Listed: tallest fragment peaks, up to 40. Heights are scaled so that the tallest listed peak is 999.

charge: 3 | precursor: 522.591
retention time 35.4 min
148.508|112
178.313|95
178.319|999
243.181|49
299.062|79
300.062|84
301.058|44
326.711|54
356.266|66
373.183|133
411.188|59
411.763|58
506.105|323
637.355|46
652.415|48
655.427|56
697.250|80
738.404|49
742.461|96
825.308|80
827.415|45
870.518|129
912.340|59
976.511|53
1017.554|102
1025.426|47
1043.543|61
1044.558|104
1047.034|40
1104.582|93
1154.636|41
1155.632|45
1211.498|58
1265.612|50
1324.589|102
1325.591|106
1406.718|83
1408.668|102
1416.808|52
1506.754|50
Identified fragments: 243.181 (c2), 356.266 (c3), 655.427 (c5), 697.250 (z6), 742.461 (c6), 825.308 (z7), 870.518 (c7), 912.340 (z8), 1017.554 (c8), 1025.426 (z9), 1104.582 (c9), 1211.498 (z10), 1324.589 (z11), 1325.591 (z11+H), 1408.668 (c12)
Candidate sequences: {"KPIWLSQM[Oxidation]SC[Carbamidomethyl]SGR": "99%"}
PTMs: oxidation on M8 and carbamidomethylation on C10 | Calculated mass: 1564.7490 Da | Matched intensity: 30% | Bond coverage: 9 of 12 | Protein match: CD5 antigen-like (CD5L, O43866) | Residues: 199-211 | Protein's organism: Homo sapiens

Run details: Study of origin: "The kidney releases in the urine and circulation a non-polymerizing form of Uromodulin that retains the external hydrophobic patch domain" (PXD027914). Taxon: Homo sapiens. Recorded for this sample: method: Orbitrap Fusion Lumos, trypsin digest, EThcD. Protein digestion was performed with trypsin. Ions fragmented via EThcD.